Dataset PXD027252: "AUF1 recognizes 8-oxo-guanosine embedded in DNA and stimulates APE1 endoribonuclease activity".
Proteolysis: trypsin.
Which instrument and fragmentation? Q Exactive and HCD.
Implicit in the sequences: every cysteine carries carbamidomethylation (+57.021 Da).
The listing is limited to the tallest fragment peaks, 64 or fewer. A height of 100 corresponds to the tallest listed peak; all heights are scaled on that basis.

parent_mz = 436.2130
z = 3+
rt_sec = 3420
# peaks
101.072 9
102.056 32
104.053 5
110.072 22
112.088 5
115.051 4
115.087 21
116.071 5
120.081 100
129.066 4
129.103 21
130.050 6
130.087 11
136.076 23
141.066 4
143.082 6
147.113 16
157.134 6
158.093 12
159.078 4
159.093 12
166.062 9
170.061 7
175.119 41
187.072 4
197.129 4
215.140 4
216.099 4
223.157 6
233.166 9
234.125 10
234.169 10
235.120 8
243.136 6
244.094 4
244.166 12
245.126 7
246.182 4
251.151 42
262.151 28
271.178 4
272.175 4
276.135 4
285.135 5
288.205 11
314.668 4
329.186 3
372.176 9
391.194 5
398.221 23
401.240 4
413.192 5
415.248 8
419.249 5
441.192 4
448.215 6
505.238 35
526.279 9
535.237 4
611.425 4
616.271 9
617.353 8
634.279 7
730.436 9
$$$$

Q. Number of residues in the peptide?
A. 11 amino acid residues.

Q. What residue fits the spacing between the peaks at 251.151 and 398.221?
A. The interval measures 147.070 and matches phenylalanine (F), residue mass 147.068.

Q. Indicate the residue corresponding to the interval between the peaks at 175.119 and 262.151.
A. Spacing 87.032 -> serine (S), residue mass 87.032.

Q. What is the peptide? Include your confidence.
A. LHFQFEGGESR
Confidence: 99%
Alternatives: n/a

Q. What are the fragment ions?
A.
  120.081 Imm-F
  251.151 b2
  175.119 y1
  505.238 y5
  102.056 Imm-E
  262.151 y2
  398.221 b3
  110.072 Imm-H
  158.093 y1-NH3
  616.271 y6-H2O
  526.279 b4
  101.072 Imm-Q
  245.126 y2-NH3
  634.279 y6
  223.157 a2
  448.215 y4
  391.194 y3
  285.135 internal-HF
  413.192 internal-HFQ
  112.088 Imm-R-NH3
  187.072 internal-EG
  276.135 internal-FQ
  159.078 internal-EG-CO
  244.094 internal-EGG
  115.051 internal-GG
  216.099 y4-NH3(2+)